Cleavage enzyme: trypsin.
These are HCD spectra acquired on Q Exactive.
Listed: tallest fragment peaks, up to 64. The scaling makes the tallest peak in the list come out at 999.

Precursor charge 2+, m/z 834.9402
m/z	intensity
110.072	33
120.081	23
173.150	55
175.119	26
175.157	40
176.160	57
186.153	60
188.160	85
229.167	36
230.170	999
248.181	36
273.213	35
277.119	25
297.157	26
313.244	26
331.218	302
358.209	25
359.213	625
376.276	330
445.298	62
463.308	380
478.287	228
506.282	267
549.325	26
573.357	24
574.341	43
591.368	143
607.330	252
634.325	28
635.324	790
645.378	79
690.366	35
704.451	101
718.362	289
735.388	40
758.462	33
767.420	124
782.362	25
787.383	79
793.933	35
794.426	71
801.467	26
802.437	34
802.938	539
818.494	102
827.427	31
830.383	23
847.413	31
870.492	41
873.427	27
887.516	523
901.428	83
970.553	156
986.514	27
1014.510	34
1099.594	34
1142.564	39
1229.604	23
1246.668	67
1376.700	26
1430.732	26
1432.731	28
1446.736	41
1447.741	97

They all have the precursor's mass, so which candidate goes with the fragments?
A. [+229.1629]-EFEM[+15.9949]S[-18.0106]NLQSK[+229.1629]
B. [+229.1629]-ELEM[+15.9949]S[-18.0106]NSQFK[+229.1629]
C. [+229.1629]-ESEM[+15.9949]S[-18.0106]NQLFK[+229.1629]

A, that is, [+229.1629]-EFEM[+15.9949]S[-18.0106]NLQSK[+229.1629].

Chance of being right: 0.90
Annotation: y1+ = 376.276, y2+ = 463.308, y3+ = 591.368, y4+ = 704.451, y5+ = 818.494, y6+ = 887.516, b1+ = 359.213, b2+ = 506.282, b3+ = 635.324, b4+ = 782.362, y2-H2O+ = 445.298, y3-H2O+ = 573.357, y3-NH3+ = 574.341, y5-NH3+ = 801.467, y6-NH3+ = 870.492, y7-CH4SO+ = 970.553, y8-CH4SO+ = 1099.594, y9-CH4SO+ = 1246.668, b4-CH4SO+ = 718.362, b5-CH4SO+ = 787.383, b6-CH4SO+ = 901.428, b7-CH4SO+ = 1014.510, b8-CH4SO+ = 1142.564, b9-CH4SO+ = 1229.604, a1+ = 331.218, a2+ = 478.287, a3+ = 607.330, prec-CH4SO++ = 802.938, FE internal = 277.119, S[-18.0106]NL internal = 297.157, imm(F) = 120.081, intact tag = 230.170